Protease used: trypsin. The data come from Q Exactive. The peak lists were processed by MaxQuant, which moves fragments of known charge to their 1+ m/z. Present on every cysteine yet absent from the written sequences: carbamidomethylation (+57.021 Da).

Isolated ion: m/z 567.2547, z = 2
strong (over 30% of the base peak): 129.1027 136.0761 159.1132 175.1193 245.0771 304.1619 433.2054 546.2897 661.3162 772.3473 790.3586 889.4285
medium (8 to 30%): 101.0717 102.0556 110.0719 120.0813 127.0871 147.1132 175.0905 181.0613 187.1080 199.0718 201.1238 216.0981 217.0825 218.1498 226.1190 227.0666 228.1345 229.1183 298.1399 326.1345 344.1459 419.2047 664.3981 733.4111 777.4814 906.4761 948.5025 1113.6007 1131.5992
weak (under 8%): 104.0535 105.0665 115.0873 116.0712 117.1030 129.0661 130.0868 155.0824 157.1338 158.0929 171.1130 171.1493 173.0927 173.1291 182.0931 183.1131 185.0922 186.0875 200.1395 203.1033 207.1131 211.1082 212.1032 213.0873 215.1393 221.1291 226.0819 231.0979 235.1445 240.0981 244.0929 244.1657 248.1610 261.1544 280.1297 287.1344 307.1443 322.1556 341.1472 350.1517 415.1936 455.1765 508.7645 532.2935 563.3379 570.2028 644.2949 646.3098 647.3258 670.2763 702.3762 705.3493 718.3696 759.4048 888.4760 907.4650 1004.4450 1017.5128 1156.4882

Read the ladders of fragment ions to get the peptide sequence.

The 2+ precursor at m/z 567.2547 corresponds to a neutral mass of 1132.495 Da.

y ladder, starting at 19.018 for water plus a proton, read from the C-terminus:
y1 175.1193: +156.1015 = R
y2 304.1619: +129.0426 = E
y3 433.2054: +129.0435 = E
y4 546.2897: +113.0843 = L/I
y5 661.3162: +115.0265 = D
y6 790.3586: +129.0424 = E
y7 889.4285: +99.0699 = V
Gap between the last y ion and the whole peptide (MH+): 244.07 = possibly D + E, or M(+15.99) + P

b series (read from the N-terminus; start 1.007, a proton):
b2 245.0771: +244.0698 = possibly D + E, or M(+15.99) + P
b3 344.1459: +99.0688 = V

So far the sequence reads [gap 244.0698]VEDLEER, with masses in place of the unread parts. L = Leu or Ile.

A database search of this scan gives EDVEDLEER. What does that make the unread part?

The gap of 244.0698 is ED, calculated 244.070.
The whole peptide comes to 1132.488 Da, against 1132.495 measured.

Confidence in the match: fairly confident, 90%
Fragment ions:
- 790.3586: y6
- 661.3162: y5
- 546.2897: y4
- 245.0771: b2
- 175.1193: y1
- 304.1619: y2
- 889.4285: y7
- 772.3473: y6-H2O
- 433.2054: y3
- 102.0556: a1
- 227.0666: b2-H2O
- 326.1345: b3-H2O
- 201.1238: VE-CO internal
- 217.0825: a2
- 229.1183: VE internal
- 344.1459: b3
- 158.0929: y1-NH3
- 211.1082: VE-H2O internal
- 322.1556: y5-H2O++
- 287.1344: y2-NH3
- 644.2949: y5-NH3
- 415.1936: y3-H2O
- 455.1765: b4-H2O
- 570.2028: b5-H2O